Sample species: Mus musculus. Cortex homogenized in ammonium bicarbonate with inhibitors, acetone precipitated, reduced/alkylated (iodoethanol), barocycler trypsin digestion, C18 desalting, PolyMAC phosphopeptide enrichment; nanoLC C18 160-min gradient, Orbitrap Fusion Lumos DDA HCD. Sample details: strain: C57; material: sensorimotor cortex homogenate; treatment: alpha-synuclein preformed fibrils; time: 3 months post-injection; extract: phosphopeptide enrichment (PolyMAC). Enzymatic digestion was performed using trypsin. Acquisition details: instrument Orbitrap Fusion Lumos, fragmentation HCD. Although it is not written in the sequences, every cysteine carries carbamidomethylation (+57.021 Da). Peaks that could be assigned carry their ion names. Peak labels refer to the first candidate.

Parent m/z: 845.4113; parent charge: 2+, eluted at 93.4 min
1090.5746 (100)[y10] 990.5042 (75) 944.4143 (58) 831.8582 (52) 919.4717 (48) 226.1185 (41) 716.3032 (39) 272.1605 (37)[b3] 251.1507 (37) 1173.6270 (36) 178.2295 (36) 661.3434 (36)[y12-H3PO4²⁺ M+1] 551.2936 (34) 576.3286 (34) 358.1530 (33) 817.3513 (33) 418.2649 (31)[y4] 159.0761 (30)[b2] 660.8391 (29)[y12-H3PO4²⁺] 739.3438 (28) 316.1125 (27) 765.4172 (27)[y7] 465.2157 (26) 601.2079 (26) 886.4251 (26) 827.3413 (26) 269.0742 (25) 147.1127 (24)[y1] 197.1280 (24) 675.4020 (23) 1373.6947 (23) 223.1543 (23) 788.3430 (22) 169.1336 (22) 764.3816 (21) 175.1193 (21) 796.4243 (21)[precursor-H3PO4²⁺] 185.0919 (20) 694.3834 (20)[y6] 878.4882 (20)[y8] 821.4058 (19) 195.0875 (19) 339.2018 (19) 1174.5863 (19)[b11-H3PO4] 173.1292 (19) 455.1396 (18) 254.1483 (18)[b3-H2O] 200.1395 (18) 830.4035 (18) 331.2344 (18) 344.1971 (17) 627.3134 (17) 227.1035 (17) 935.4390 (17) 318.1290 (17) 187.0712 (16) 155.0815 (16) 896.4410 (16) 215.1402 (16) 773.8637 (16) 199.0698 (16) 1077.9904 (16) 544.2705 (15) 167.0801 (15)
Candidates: {"TGLFT(+79.97)PDLAFEATVK": 0.99}
Mods: phosphorylation on T5 | Molecular formula: C75H117N16O26P | Calculated mass: 1688.8063 Da | Error: +1.1 ppm | Matched intensity: 24% | Precursor neutral mass: 1688.808 Da | Order not shown by the fragments: T1-G2, F4-T5, P6-D7, F10-E11, A12-V14